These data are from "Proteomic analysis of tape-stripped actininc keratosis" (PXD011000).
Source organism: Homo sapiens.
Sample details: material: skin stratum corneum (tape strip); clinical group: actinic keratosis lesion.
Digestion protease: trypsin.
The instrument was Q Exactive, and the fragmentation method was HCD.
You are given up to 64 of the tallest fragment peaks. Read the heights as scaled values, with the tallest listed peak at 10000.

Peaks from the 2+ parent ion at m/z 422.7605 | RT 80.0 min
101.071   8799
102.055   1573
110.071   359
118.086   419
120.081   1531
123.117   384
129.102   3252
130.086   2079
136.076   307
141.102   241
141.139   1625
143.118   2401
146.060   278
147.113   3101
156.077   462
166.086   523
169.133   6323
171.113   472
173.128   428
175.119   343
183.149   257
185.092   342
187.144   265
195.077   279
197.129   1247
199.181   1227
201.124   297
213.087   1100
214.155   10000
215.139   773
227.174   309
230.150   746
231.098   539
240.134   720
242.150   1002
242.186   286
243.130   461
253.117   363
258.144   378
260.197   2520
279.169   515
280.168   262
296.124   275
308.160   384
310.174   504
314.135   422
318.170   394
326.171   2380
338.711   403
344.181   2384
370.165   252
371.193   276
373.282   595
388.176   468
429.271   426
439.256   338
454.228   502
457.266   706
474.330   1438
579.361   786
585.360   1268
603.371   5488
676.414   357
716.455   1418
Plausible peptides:
1. [Carbamidomethyl]-AIETLIK (confidence 85%)
Molecular formula: C38H69N9O12 | Cleavages seen: 6 of 6 | Observed mass: 843.506 Da | Order not fixed by the main ion series: none
Peak identities: {"y1": 147.113, "y2": 260.197, "y3": 373.282, "y4": 474.330, "y5": 603.371, "y6": 716.455, "b2": 242.150, "b3": 371.193, "y1-H2O": 129.102, "y1-NH3": 130.086, "y2-H2O": 242.186, "y5-H2O": 585.360, "b4-H2O": 454.228, "a1": 101.071, "a2": 214.155, "internal TL-CO": 187.144, "internal TL-H2O": 197.129, "internal LI-CO": 199.181, "internal ET-H2O": 213.087, "internal TL": 215.139, "internal LI": 227.174, "internal ET": 231.098, "internal IET-H2O": 326.171, "internal IET": 344.181, "internal IETL": 457.266, "Imm-E": 102.055}